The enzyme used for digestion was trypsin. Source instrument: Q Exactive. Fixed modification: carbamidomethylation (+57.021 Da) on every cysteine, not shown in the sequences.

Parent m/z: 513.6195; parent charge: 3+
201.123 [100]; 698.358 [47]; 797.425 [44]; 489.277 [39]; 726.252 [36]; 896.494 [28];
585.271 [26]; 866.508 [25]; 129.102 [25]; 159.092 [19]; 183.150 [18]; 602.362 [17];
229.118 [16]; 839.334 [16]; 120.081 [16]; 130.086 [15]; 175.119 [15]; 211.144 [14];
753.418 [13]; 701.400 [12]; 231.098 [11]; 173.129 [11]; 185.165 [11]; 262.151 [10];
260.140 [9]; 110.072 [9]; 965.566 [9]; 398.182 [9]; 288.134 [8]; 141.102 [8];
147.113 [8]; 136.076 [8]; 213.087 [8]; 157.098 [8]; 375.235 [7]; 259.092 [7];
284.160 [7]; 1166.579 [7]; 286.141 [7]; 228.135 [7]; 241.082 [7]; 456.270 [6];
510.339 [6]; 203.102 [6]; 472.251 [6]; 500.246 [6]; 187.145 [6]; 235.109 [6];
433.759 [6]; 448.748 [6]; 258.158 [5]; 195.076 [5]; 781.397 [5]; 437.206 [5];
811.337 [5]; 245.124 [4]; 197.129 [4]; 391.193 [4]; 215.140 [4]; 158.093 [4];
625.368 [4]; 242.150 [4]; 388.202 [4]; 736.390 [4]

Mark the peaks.
imm(H) = 110.072 | y1-H2O = 129.102 | y1-NH3 = 130.086 | y1 = 147.113 | y3^2+ = 187.145 | a2 = 231.098 | b2-H2O = 241.082 | b2 = 259.092 | y7^2+ = 433.759 | y4 = 510.339 | y5 = 625.368 | y6-NH3 = 736.390 | y6 = 753.418 | y7 = 866.508 | y8 = 965.566 | b10 = 1166.579

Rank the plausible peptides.
1. EEITTVLQDHLLK (99%)
Apparently also in the isolation window: DLGATWVVLGHSER, charge 3, m/z 513.94; its peaks: y1 = 175.119 | b2 = 229.118 | b3 = 286.141 | y3 = 391.193 | y5 = 585.271 | y6 = 698.358 | y7 = 797.425 | y8 = 896.494